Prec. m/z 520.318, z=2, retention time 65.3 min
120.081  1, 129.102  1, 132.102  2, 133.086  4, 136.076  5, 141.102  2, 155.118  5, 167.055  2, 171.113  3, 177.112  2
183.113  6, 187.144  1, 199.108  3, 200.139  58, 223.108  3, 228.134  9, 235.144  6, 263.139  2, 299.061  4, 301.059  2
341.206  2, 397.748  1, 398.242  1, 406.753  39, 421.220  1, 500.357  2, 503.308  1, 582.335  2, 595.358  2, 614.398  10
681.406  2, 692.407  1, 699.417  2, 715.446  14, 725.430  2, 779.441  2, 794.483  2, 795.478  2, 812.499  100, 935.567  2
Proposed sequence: NIPTNLRVL 0.99
Mods: none
Chemical formula: C46H82N14O13
Matched intensity: 80%
Cleavages seen: 5 of 8
Protein: Fibrinogen beta chain (FGB, P02675)
Protein positions: 190-198
Taxon: Homo sapiens
Precursor neutral mass: 1038.621 Da
Order not shown by the fragments: N1-I2, L6-V8
What each peak is:
| m/z | ion |
|---|---|
| 132.102 | y1 |
| 171.113 | int. PT-CO |
| 199.108 | int. PT |
| 200.139 | a2 |
| 228.134 | b2 |
| 397.748 | y7-H2O²⁺ |
| 398.242 | y7-NH3²⁺ |
| 406.753 | y7²⁺ |
| 500.357 | y4 |
| 582.335 | int. PTNLR |
| 614.398 | y5 |
| 681.406 | int. PTNLRV |
| 715.446 | y6 |
| 794.483 | y7-H2O |
| 795.478 | y7-NH3 |
| 812.499 | y7 |

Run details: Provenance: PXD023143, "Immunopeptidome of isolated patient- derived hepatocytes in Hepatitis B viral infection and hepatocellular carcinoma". Sample origin: Homo sapiens. Sample conditions: extract: HLA-I bound peptides (immunoprecipitation). Data were acquired on peptides that had not been treated with a protease. Precursors were fragmented using HCD; instrument: Orbitrap Fusion Lumos.